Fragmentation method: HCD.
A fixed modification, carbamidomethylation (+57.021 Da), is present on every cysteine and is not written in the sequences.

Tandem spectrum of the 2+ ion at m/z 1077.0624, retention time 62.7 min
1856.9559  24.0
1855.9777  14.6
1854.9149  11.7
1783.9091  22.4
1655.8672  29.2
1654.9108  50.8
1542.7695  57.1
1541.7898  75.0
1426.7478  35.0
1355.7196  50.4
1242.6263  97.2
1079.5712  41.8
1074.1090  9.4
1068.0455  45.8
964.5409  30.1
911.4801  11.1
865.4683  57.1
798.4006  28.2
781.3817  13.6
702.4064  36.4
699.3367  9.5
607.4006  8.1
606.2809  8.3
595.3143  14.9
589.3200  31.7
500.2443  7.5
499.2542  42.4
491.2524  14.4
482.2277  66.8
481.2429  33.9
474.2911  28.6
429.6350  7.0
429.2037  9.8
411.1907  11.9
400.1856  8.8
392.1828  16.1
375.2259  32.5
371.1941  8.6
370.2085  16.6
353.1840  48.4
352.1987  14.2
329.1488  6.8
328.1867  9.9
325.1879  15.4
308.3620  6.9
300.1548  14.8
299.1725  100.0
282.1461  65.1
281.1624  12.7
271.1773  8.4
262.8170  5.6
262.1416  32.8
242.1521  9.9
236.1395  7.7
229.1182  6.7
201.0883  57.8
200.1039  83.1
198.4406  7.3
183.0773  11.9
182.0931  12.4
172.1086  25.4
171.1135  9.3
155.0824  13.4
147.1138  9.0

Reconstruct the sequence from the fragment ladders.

Precursor m/z 1077.0624, charge 2+, neutral mass 2152.110 Da.

y-ion series, C-terminus onward, starting at 19.018 (water plus a proton):
y1 147.1138: +128.0960 = K
y2 262.1416: +115.0278 = D
y3 375.2259: +113.0843 = L/I
y4 474.2911: +99.0652 = V
y5 589.3200: +115.0289 = D
y6 702.4064: +113.0864 = L/I
y7 865.4683: +163.0619 = Y
y8 964.5409: +99.0726 = V
y9 1079.5712: +115.0303 = D
y10 1242.6263: +163.0551 = Y
y11 1355.7196: +113.0933 = L/I
y12 1426.7478: +71.0282 = A
y13 1541.7898: +115.0420 = D
y15 1783.9091: +242.1193 = a gap, perhaps E + L/I, or K + N, or N + Q
Difference between MH+ and the last y ion: 369.21 = a gap that this step does not resolve

b ions: N-terminus first, starting mass one proton (1.007):
b2 200.1039: +199.0966 = a gap, perhaps A + Q
b3 299.1725: +99.0686 = V
b4 370.2085: +71.0360 = A
b5 499.2542: +129.0457 = E
b ion 798.4006: +299.1464 = a gap, perhaps L/I + W
b ion 911.4801: +113.0795 = L/I

Given the precursor mass, the b ion at 499.2542 and the y ion at 1541.7898 break bonds that are 113.08 apart: L/I

From these steps alone: {199.0966}VAELDALYDVYLDVLDK. Read L as L or I.

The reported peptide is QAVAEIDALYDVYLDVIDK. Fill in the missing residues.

QA weighs 199.096, for the gap of 199.0966.
Calculated mass 2152.094 Da; observed 2152.110 Da.

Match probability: 0.99
Marked peaks: 147.11 y1, 262.14 y2, 375.23 y3, 474.29 y4, 589.32 y5, 702.41 y6, 865.47 y7, 964.54 y8, 1079.57 y9, 1242.63 y10, 1355.72 y11, 1426.75 y12, 1541.79 y13, 1783.91 y15, 1854.91 y16, 200.10 b2, 299.17 b3, 370.21 b4, 499.25 b5, 798.40 b8, 911.48 b9, 182.09 b2-H2O, 183.08 b2-NH3, 281.16 b3-H2O, 282.15 b3-NH3, 352.20 b4-H2O, 353.18 b4-NH3, 481.24 b5-H2O, 482.23 b5-NH3, 595.31 b6-NH3, 781.38 b8-NH3, 172.11 a2, 271.18 a3, 1068.05 precursor-H2O 2+, 171.11 int AV, 201.09 int AE, 229.12 int ID, 242.15 int AVA, 300.15 int VAE, 328.19 int LDV, 371.19 int AVAE, 392.18 int LYD, 491.25 int LYDV